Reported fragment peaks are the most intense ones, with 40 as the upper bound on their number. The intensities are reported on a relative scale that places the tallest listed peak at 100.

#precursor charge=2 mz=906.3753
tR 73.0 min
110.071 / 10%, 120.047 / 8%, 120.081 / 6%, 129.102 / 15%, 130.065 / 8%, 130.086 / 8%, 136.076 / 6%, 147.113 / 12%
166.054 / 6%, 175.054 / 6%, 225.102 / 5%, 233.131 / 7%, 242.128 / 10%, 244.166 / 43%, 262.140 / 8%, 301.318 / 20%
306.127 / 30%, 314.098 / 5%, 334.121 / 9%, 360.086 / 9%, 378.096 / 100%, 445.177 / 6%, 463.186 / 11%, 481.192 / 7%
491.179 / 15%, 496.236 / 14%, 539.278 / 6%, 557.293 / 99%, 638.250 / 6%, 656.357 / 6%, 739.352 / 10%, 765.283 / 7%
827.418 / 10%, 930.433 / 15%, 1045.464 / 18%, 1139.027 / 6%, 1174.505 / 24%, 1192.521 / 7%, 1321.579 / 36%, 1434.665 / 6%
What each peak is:
y(1)	147.113
y(2)	244.166
y(5)	557.293
y(6)	656.357
y(8)	827.418
y(9)	930.433
y(10)	1045.464
y(11)	1174.505
y(12)	1321.579
y(13)	1434.665
b(3)	378.096
b(4)	491.179
b(5)	638.250
y(1)-H2O	129.102
y(1)-NH3	130.086
y(5)-H2O	539.278
b(3)-CH4SO	314.098
b(3)-H2O	360.086
a(4)	463.186
Imm-F	120.081
Peptide candidates: {"DDM(+15.99)IFEDCGNVPSEPK": "very strong"}
Elemental formula: C75H114N18O30S2
Mass error: -1.6 ppm
Explained intensity: 70%
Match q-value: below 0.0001
From protein: Sodium/potassium-transporting ATPase subunit beta-1 (Atp1b1, P14094)
Location: 119-134
Order taken from the database: D1-M3, G9-N10, P12-E14

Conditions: Source species: Mus musculus. Recorded for this sample: strain: C57BL/10J; extract: SDS lysate, MED FASP LysC and trypsin digest. The peptides come from proteins digested with trypsin. Instrument and fragmentation method: Q Exactive HF, HCD.